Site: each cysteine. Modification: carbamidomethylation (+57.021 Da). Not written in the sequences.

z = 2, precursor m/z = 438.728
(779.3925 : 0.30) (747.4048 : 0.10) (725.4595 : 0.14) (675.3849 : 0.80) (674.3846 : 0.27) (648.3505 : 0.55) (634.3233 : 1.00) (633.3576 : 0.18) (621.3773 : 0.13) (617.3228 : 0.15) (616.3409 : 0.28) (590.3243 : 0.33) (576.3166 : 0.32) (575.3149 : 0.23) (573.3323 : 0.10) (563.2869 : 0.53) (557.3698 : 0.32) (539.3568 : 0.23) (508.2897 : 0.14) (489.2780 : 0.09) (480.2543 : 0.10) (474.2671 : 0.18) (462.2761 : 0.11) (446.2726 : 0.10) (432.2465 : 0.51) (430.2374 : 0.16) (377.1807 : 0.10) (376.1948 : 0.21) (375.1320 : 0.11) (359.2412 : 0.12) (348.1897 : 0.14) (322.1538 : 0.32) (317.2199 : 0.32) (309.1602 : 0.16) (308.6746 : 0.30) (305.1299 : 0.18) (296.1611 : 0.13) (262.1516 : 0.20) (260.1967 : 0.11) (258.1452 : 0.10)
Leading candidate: ELAMDGIK (confidence 0.99)
Theoretical neutral mass: 875.4423 Da
Explained intensity: 29%
Backbone bonds with an ion: 6 of 7
Protein match: Polyribonucleotide nucleotidyltransferase (pnp, Q1DAM1)
Location: 245-252
Taxon: Myxococcus xanthus
Order not fixed by the main ion series: I7-K8
What each peak is: y2 at 260.1967; y3 at 317.2199; y4 at 432.2465; y5 at 563.2869; y6 at 634.3233; y7 at 747.4048; b3-H2O at 296.1611; AMDG internal at 375.1320

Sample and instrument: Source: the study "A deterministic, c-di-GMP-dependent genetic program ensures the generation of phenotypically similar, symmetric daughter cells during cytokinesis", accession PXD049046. Source organism: Myxococcus xanthus. Experimental condition: material: cells; treatment: biotin 100 µM and cephalexin 35 µg/ml; time: 4 h; medium: 1% CTT liquid medium; extract: streptavidin enrichment of biotinylated proteins, on-bead tryptic digest. The digestion used trypsin. Instrument used: Orbitrap Exploris 480. Fragmentation used: HCD.